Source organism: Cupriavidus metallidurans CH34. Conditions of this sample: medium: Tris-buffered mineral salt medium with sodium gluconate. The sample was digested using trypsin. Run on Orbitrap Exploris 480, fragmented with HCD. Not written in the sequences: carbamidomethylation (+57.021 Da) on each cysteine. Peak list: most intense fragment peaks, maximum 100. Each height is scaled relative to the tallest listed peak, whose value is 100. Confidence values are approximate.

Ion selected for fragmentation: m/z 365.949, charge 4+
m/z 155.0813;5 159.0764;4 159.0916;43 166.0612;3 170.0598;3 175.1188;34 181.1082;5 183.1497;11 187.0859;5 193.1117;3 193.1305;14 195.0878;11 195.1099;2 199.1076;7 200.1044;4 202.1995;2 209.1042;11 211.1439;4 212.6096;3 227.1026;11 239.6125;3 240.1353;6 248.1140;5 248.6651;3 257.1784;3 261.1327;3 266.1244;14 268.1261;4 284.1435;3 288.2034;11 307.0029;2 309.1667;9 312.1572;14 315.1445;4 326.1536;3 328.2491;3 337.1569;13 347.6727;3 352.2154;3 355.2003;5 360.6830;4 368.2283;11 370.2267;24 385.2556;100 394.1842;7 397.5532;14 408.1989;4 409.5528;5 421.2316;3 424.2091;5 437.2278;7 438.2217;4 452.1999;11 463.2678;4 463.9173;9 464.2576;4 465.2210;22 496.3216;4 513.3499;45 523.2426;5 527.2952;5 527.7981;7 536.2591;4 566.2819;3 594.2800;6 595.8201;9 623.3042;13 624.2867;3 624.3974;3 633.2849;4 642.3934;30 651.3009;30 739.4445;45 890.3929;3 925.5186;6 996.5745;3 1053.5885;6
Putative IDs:
* AGAAHGAWPEKPIR | secure, 99%
PTMs: none; Bonds covered: 12 of 13; Protein's organism: Cupriavidus metallidurans; Precursor neutral mass: 1459.767 Da; Cleavage: one end was not made by the enzyme; Order not shown by the fragments: G2-A3
What each peak is:
159.09	W immonium
175.12	y1
181.11	int(AH-CO)
183.15	int(PI-CO)
193.13	y3++
195.09	int(HG)
199.11	int(PE-CO)
200.10	b3
209.10	int(AH)
211.14	int(PI)
227.10	int(PE)
248.67	y4-NH3++
257.18	y4++
266.12	int(AHG)
288.20	y2
315.14	int(GAW)
355.20	int(PEK)
368.23	y3-NH3
370.23	y6++
385.26	y3
397.55	y10+++
408.20	b5
421.23	y11+++
437.23	a6
463.27	y7++
463.92	y13+++
465.22	b6
496.32	y4-NH3
513.35	y4
527.30	y9++
527.80	y9++ M+1
536.26	b7
595.82	y10++
642.39	y5
739.44	y6
925.52	y7
1053.59	y9